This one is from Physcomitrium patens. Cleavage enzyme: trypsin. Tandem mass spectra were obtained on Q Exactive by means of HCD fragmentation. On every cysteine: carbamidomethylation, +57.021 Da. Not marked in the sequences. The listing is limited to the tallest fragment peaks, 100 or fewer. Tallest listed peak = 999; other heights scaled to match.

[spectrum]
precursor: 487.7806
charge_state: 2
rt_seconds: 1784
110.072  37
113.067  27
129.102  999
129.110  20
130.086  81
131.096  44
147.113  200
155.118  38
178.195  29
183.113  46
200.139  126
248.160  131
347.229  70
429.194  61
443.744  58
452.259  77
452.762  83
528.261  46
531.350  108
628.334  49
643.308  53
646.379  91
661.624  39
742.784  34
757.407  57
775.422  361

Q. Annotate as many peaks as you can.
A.
147.113,y1+ +K
248.160,y2+ +T
347.229,y3+ +V
531.350,y5+ +AL
646.379,y6+ +D
775.422,y7+ +E
452.259,y8++ +K
200.139,b2+ +AK
628.334,b6+
129.102,y1-H2O+
130.086,y1-NH3+
757.407,y7-H2O+
443.744,y8-NH3++
183.113,b2-NH3+
452.762,y8++ isotope

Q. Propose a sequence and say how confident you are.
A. AKEDALVTK
Probability: 99%

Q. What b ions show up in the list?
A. b2 and b6.

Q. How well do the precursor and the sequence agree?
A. Calculation gives m/z 487.7795, hence an error of +2.3 ppm.